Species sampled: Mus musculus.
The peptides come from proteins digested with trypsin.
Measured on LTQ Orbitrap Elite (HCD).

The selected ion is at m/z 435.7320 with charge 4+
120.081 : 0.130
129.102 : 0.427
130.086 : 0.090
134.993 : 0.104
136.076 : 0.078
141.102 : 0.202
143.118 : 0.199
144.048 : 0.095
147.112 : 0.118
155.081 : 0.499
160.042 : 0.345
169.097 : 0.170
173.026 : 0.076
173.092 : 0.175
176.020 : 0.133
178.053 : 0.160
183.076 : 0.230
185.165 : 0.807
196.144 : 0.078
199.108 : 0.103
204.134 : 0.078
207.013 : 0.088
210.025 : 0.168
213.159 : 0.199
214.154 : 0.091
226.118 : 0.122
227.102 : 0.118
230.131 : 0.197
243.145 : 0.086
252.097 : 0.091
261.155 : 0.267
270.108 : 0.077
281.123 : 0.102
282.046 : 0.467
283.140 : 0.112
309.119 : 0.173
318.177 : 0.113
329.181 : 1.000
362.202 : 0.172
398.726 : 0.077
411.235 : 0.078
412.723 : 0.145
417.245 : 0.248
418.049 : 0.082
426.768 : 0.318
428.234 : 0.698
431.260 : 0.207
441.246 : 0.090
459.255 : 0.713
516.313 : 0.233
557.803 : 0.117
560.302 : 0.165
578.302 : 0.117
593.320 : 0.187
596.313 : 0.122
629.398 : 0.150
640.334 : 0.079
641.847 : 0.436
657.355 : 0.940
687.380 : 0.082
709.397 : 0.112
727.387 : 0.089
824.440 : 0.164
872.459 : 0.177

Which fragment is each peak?
m/z 147.112: y_1 +K
m/z 204.134: y_2 +G
m/z 261.155: y_3 +G
m/z 362.202: y_4 +T
m/z 459.255: y_5 +P
m/z 230.131: y_5^2
m/z 596.313: y_6 +H
m/z 709.397: y_7 +L
m/z 872.459: y_8 +Y
m/z 557.803: y_10^2 +NK
m/z 593.320: y_11^2 +A
m/z 641.847: y_12^2 +P
m/z 428.234: y_12^3
m/z 129.102: y_1-H2O
m/z 130.086: y_1-NH3
m/z 243.145: y_3-H2O
m/z 441.246: y_5-H2O
m/z 578.302: y_6-H2O
m/z 183.076: b_2-H2O
m/z 270.108: b_3-H2O
m/z 173.092: a_2
m/z 283.140: int PAN
m/z 329.181: int ASGL
m/z 411.235: int PANK
m/z 687.380: int PANKYL
m/z 136.076: immonium Y

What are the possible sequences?
EASGLPANKYLHPTGGK, probability 99%

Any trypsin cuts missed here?
The chain stayed uncut after K9, which makes 1.

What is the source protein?
RIKEN cDNA 4930407I10 gene (4930407I10Rik, D3Z5T8), residues 1357 to 1373.

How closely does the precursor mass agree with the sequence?
Referenced to the computed m/z of 435.7323, the error is -0.8 ppm.

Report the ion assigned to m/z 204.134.
Peak m/z 204.134 -> y_2: the last 2 residues (GK), charge 1+.